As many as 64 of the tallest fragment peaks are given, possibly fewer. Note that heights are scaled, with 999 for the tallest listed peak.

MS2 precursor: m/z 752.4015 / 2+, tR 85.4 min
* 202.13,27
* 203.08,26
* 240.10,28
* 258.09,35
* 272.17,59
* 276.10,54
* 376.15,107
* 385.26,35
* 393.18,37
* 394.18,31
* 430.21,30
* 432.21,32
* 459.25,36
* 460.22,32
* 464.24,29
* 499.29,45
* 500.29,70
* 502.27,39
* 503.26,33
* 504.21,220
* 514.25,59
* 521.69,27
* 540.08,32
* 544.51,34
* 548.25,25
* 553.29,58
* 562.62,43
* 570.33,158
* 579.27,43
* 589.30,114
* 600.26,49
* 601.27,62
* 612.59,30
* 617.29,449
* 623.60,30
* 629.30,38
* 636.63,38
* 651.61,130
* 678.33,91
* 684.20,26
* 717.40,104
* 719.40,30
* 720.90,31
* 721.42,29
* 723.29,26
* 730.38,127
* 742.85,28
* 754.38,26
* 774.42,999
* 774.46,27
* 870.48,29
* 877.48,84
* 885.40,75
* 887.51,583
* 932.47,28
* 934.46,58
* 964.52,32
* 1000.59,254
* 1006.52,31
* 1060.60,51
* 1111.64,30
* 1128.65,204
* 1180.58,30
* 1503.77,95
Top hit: DIM(+15.99)QLIGFANLPR - 0.99
Modified residues: oxidation on M3 | Formula: C67H110N18O19S | Monoisotopic mass: 1502.7915 Da | Explained intensity: 67% | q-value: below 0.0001
Labelled peaks: 272.17: y2+ | 376.15: b3+ | 385.26: y3+ | 499.29: y4+ | 502.27: internal IM(+15.99)QL | 504.21: b4+ | 553.29: b5-CH4SO+ | 570.33: y5+ | 589.30: a5+ | 600.26: b5-NH3+ | 617.29: b5+ | 717.40: y6+ | 730.38: b6+ | 774.42: y7+ | 870.48: y8-NH3+ | 887.51: y8+ | 934.46: b8+ | 1000.59: y9+ | 1111.64: y10-NH3+ | 1128.65: y10+

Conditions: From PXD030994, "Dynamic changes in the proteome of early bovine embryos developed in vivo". Sample species: Bos taurus. Protease for the digest: trypsin. MS/MS acquired on timsTOF Pro.